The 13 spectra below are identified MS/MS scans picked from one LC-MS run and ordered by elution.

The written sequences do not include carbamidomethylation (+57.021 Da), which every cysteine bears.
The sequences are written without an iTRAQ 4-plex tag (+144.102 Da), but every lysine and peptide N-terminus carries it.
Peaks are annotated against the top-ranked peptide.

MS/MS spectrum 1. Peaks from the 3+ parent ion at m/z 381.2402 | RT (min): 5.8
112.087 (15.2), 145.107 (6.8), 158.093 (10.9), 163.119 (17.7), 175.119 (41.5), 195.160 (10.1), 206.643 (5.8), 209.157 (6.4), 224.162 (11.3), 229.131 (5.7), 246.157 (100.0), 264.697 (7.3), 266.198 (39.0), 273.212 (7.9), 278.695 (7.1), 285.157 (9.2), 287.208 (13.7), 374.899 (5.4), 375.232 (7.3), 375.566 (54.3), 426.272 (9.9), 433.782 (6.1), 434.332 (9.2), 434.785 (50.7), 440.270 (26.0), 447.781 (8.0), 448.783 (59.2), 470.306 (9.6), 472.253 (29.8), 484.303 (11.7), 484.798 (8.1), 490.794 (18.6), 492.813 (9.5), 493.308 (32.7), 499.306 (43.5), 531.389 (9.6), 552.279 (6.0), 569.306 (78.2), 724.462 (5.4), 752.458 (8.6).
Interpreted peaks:
- y1 +R, 175.119
- y2 +A, 246.157
- y4 +PE, 472.253
- y5 +P, 569.306
- y5 2+, 285.157
- b1 2+ +K, 209.157
- b2 2+ +R, 287.208
- b5 2+ +PPE, 448.783
- b6 2+ +A, 484.303
- y1-NH3, 158.093
- y2-NH3, 229.131
- y5-NH3, 552.279
- b2-NH3 2+, 278.695
- b5-NH3 2+, 440.270
- prec-NH3 3+, 375.566
- imm. R-NH3, 112.087
Candidate sequences:
#1 KRPPEAR (very strong)
Elemental formula: C44[13C]6H88N16[15N]2O12 | Calculated mass: 1140.6971 Da | Cleavages seen: 5 of 6

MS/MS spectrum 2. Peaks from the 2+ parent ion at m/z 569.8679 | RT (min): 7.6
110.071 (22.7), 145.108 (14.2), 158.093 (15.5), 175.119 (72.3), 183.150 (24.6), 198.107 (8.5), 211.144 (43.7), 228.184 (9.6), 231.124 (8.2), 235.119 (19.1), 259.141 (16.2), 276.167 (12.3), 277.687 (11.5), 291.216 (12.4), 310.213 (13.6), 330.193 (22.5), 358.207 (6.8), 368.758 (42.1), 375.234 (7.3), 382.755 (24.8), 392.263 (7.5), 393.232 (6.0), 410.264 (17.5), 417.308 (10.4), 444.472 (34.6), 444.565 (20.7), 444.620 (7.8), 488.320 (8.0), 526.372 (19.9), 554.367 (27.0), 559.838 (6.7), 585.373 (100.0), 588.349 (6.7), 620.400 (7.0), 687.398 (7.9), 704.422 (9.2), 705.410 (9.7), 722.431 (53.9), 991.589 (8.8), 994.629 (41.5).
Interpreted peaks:
- y1 +R, 175.119
- y2 +T, 276.167
- y3 +V, 375.234
- y4 +L, 488.320
- y5 +P, 585.373
- y6 +H, 722.431
- b1 +K, 417.308
- b2 +H, 554.367
- b4 2+ +PL, 382.755
- y1-NH3, 158.093
- y2-NH3, 259.141
- y3-NH3, 358.207
- y6-H2O, 704.422
- y6-NH3, 705.410
- a2, 526.372
- internal PL-CO, 183.150
- internal PL, 211.144
- internal HP, 235.119
- internal PLV, 310.213
- imm. H, 110.071
Candidate sequences:
#1 KHPLVTR (very strong)
Elemental formula: C46[13C]6H91N15[15N]2O11 | Calculated mass: 1137.7226 Da | Cleavages seen: 6 of 6

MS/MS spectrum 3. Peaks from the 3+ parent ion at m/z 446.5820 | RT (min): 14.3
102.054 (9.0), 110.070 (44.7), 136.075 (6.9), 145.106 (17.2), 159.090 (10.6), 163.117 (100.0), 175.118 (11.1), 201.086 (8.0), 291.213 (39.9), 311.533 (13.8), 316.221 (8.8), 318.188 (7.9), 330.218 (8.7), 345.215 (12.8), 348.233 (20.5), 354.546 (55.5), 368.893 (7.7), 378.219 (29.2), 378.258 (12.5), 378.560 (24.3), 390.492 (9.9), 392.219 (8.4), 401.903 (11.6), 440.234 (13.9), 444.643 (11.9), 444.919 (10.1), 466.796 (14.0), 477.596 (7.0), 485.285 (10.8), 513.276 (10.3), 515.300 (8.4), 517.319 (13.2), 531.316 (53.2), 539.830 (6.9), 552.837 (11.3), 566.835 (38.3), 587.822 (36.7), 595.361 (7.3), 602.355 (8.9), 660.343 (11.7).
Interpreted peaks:
- y1 +K, 291.213
- y2 +G, 348.233
- b3 +TGH, 440.234
- imm. H, 110.070
- imm. W, 159.090
Candidate sequences:
#1 TGHWLNHGK (strong)
Elemental formula: C55[13C]6H92N18[15N]2O14 | Calculated mass: 1336.7244 Da | Cleavages seen: 3 of 8

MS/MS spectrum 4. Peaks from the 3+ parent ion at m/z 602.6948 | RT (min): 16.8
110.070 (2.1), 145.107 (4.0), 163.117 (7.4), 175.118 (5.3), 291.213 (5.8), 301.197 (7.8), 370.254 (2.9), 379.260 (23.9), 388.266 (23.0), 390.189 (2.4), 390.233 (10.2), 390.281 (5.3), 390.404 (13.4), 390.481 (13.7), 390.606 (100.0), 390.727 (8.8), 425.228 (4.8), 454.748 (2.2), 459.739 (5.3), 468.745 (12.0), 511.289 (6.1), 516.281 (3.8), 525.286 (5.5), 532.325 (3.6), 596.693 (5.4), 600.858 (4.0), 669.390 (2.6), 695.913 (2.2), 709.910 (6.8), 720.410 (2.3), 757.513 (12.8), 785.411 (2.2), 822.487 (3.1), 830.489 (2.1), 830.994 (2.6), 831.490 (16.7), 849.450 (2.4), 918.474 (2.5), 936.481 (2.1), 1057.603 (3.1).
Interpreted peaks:
- y1 +K, 291.213
- y2 +P, 388.266
- y4 +PK, 757.513
- y4 2+, 379.260
- b4, 720.410
- b5 +E, 849.450
- b5 2+, 425.228
- b6 +S, 936.481
- b6 2+, 468.745
- b7 2+ +L, 525.286
- b9 2+ +PK, 709.910
- y2-H2O, 370.254
- b6-H2O, 918.474
- b6-H2O 2+, 459.739
- b7-H2O 2+, 516.281
- prec-H2O 3+, 596.693
- cleaved tag, 145.107
Candidate sequences:
#1 SSKEESLPKPK (very strong)
Elemental formula: C69[13C]12H140N18[15N]4O23 | Calculated mass: 1805.0746 Da | Cleavages seen: 6 of 10

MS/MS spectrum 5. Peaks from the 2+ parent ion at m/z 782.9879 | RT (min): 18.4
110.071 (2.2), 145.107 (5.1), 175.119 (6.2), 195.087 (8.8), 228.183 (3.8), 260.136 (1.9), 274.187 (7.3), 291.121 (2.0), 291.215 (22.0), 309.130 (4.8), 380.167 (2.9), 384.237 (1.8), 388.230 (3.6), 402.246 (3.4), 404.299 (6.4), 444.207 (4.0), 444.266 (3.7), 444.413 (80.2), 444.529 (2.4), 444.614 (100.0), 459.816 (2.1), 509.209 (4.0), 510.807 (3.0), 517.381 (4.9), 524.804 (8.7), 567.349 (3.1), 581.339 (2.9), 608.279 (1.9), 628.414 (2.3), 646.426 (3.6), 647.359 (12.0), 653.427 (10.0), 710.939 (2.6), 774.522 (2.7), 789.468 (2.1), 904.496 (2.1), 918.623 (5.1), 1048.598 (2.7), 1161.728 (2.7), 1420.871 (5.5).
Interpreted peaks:
- y1 +K, 291.215
- y2 +L, 404.299
- y3 +L, 517.381
- y4 +E, 646.426
- y5 +K, 918.623
- y5 2+, 459.816
- y7 2+ +KD, 653.427
- b1 +D, 260.136
- b3 +KD, 647.359
- b5 +KE, 1048.598
- b5 2+, 524.804
- y1-NH3, 274.187
- y4-H2O, 628.414
- internal KDKE, 789.468
Candidate sequences:
#1 DKDKELLK (very strong)
Elemental formula: C59[13C]12H125N15[15N]4O19 | Calculated mass: 1563.9683 Da | Cleavages seen: 6 of 7

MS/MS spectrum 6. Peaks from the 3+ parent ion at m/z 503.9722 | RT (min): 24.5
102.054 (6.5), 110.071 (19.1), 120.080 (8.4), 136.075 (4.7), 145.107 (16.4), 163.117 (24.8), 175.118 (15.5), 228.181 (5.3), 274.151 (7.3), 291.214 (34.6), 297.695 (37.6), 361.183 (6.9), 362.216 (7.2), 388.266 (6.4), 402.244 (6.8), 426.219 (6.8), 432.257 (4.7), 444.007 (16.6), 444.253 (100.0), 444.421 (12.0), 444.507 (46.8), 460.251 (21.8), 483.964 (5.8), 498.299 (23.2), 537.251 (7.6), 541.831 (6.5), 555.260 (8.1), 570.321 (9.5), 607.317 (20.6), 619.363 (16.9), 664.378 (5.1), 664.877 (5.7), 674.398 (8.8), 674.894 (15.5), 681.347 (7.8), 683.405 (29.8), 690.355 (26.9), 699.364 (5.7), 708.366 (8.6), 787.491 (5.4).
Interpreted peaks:
- y1 +K, 291.214
- y3 2+ +FR, 297.695
- y4 2+ +E, 362.216
- b4, 787.491
- prec-NH3 3+, 498.299
- imm. E, 102.054
- imm. F, 120.080
Candidate sequences:
#1 QKLEEFRK (strong)
Elemental formula: C60[13C]9H116N17[15N]3O17 | Calculated mass: 1508.9040 Da | Cleavages seen: 3 of 7

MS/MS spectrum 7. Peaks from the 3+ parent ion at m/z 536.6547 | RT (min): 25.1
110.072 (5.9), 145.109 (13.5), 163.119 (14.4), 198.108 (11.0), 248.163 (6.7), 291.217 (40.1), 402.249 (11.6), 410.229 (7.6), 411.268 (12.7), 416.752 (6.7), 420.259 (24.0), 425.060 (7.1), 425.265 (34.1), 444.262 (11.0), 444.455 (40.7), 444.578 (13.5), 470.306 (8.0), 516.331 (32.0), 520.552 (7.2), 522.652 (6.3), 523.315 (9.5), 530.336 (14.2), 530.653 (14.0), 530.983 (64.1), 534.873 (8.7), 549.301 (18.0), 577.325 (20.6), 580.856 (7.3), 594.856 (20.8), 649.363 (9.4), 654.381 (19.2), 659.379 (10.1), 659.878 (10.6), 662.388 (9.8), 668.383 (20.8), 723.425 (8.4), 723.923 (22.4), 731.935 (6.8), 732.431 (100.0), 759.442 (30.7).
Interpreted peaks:
- y1 +K, 291.217
- y2 +E, 420.259
- y3 +E, 549.301
- y4 +L, 662.388
- y5 +P, 759.442
- y8 2+ +FEK, 654.381
- b3 +RFE, 577.325
- b4 2+ +K, 425.265
- b6 2+ +PL, 530.336
- b7 2+ +E, 594.856
- b8 2+ +E, 659.379
- y2-H2O, 402.249
- b4-NH3 2+, 416.752
- prec-H2O 3+, 530.653
- prec-NH3 3+, 530.983
- cleaved tag, 145.109
- b8 2+ isotope, 659.878
Candidate sequences:
#1 RFEKPLEEK (very strong)
Elemental formula: C65[13C]9H122N17[15N]3O19 | Calculated mass: 1606.9408 Da | Cleavages seen: 7 of 8

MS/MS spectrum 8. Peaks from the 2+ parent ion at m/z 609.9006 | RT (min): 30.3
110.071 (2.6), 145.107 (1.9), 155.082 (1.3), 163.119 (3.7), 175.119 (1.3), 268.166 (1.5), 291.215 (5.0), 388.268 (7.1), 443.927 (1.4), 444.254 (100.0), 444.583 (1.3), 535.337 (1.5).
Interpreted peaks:
- y1 +K, 291.215
- y2 +P, 388.268
- y3 +F, 535.337
Candidate sequences:
#1 KPGIFPK (strong)
Elemental formula: C51[13C]9H99N12[15N]3O11 | Calculated mass: 1217.7861 Da | Cleavages seen: 3 of 6

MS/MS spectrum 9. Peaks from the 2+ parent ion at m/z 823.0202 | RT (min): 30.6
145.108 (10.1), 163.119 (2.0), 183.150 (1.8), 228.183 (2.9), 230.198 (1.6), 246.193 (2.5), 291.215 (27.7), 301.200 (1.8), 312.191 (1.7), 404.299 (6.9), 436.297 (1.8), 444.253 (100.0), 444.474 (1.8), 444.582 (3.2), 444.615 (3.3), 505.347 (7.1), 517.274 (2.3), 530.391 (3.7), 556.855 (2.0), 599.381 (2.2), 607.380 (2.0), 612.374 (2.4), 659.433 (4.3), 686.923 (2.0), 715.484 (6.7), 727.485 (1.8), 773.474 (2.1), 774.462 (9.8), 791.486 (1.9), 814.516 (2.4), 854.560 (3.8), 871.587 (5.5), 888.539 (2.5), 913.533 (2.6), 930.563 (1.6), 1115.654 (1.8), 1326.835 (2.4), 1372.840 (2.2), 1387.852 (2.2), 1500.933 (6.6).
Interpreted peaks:
- y1 +K, 291.215
- y2 +I, 404.299
- y3 +T, 505.347
- y5 +PI, 715.484
- y6 +R, 871.587
- y6 2+, 436.297
- y8 +ED, 1115.654
- y9 +K, 1387.852
- b2 +IK, 530.391
- b3 +E, 659.433
- b4 +D, 774.462
- b5 +R, 930.563
- y6-NH3, 854.560
- b5-NH3, 913.533
- b8-H2O 2+, 612.374
- a1, 230.198
- prec-NH3 2+, 814.516
- internal PIT, 312.191
- internal KED, 517.274
- cleaved tag, 145.108
Candidate sequences:
#1 IKEDRPITIK (very strong)
Elemental formula: C66[13C]9H133N18[15N]3O19 | Calculated mass: 1644.0300 Da | Cleavages seen: 8 of 9

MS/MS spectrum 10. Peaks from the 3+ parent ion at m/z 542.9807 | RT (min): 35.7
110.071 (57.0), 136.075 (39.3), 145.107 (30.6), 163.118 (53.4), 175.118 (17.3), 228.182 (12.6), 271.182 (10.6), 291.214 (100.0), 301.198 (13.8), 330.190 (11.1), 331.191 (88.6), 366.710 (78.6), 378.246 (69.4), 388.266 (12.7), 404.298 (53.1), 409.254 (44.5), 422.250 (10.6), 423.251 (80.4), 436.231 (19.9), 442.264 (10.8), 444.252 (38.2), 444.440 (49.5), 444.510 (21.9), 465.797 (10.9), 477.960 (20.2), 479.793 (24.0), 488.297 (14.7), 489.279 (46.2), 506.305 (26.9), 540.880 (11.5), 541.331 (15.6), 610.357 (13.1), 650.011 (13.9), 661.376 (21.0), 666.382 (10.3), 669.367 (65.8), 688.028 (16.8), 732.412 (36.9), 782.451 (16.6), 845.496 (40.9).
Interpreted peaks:
- y1 +K, 291.214
- y2 +S, 378.246
- y3 +Q, 506.305
- y4 +Y, 669.367
- y5 +L, 782.451
- b3 +KED, 661.376
- b3 2+, 331.191
- b4 +A, 732.412
- b4 2+, 366.710
- b5 +L, 845.496
- b5 2+, 423.251
- b6 2+ +L, 479.793
- y3-H2O, 488.297
- y3-NH3, 489.279
- imm. Y, 136.075
Candidate sequences:
#1 KEDALLYQSK (strong)
Elemental formula: C65[13C]9H123N16[15N]3O21 | Calculated mass: 1625.9354 Da | Cleavages seen: 7 of 9

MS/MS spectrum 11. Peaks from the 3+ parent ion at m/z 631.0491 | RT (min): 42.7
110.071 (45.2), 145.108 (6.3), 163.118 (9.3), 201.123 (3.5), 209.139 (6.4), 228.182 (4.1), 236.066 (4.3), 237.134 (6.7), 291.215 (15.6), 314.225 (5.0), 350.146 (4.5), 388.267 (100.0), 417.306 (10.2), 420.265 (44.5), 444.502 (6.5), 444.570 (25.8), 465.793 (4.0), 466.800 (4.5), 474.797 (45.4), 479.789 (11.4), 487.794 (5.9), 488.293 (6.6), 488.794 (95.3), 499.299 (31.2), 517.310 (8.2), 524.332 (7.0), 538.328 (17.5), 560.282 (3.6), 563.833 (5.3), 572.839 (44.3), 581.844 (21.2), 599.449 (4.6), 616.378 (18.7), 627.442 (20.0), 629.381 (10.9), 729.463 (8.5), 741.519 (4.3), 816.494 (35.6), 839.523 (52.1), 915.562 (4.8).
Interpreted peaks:
- y1 +K, 291.215
- y2 +P, 388.267
- y3 +E, 517.310
- y4 +V, 616.378
- y5 +I, 729.463
- y6 +S, 816.494
- y7 +V, 915.562
- b1 +K, 417.306
- b3 +PL, 627.442
- b3 2+, 314.225
- b5 +PD, 839.523
- b5 2+, 420.265
- b6 2+ +H, 488.794
- b7 2+ +V, 538.328
- b8 2+ +S, 581.844
- y3-H2O, 499.299
- b6-H2O 2+, 479.789
- b8-H2O 2+, 572.839
- b9-H2O 2+, 629.381
- a3, 599.449
- internal SI, 201.123
- internal HV-CO, 209.139
- internal HV, 237.134
- internal PDH, 350.146
- internal PLPDH, 560.282
- imm. H, 110.071
- cleaved tag, 145.108
Candidate sequences:
#1 KPLPDHVSIVEPK (very strong)
Elemental formula: C79[13C]9H147N20[15N]3O22 | Calculated mass: 1890.1304 Da | Cleavages seen: 10 of 12

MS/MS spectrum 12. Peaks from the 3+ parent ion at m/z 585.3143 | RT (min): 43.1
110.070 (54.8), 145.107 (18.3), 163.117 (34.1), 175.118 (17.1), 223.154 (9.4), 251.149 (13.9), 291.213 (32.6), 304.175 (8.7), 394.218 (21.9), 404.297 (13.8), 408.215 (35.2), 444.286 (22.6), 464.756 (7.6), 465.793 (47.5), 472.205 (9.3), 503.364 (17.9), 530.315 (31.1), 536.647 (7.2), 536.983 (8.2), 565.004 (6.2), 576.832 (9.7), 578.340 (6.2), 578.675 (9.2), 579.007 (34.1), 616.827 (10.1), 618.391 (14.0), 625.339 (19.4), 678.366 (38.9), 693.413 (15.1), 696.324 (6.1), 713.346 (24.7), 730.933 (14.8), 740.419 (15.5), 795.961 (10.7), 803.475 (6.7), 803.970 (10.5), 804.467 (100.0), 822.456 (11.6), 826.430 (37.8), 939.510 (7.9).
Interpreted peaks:
- y1 +R, 175.118
- y3 +CH, 472.205
- y5 +QI, 713.346
- y6 +L, 826.430
- y7 +L, 939.510
- b5, 678.366
- b6 2+ +H, 408.215
- b7 2+ +L, 464.756
- y5-NH3, 696.324
- imm. H, 110.070
- cleaved tag, 145.107
Candidate sequences:
#1 HLAPDHLLQICHR (very strong)
Elemental formula: C74[13C]3H124N25[15N]O19S | Calculated mass: 1752.9328 Da | Cleavages seen: 6 of 12
Likely co-fragmented peptide: FKEEGVRDVLK (3+, m/z 584.68): y1 291.213, y2 404.297, y3 503.364, y4 618.391, b3 693.413, b4 822.456

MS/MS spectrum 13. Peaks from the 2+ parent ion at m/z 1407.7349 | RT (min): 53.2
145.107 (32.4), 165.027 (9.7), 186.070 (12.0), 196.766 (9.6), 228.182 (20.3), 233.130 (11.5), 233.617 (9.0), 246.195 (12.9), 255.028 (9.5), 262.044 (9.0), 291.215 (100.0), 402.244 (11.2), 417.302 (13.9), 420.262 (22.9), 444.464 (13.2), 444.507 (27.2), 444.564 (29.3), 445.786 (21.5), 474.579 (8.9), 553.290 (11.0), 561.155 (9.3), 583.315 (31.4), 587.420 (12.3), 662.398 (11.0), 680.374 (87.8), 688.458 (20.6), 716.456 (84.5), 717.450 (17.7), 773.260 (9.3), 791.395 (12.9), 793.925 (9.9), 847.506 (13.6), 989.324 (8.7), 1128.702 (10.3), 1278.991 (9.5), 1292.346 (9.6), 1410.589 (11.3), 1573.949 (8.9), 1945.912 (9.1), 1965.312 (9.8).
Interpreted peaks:
- y1 +K, 291.215
- y2 +E, 420.262
- y3 +Y, 583.315
- y4 +P, 680.374
- b1 +K, 417.302
- b3 +LG, 587.420
- b4 +E, 716.456
- b5 +M, 847.506
- y2-H2O, 402.244
- y5-NH3, 791.395
- a4, 688.458
Candidate sequences:
#1 KLGEMWNNTAADDKQPYEK (strong)
Elemental formula: C113[13C]12H196N30[15N]4O37S | Calculated mass: 2813.4505 Da | Cleavages seen: 8 of 18

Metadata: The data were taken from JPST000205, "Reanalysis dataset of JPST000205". The sample derives from Homo sapiens. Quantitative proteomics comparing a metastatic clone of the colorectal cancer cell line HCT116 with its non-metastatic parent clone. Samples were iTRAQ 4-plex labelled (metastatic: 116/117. Sample details: strain: HCT116; material: cells; health: colorectal cancer; itraq mix: metastatic clone (116, 117) vs non-metastatic parent clone (114, 115). Digestion protease: trypsin. MS/MS acquired on LTQ Orbitrap Velos.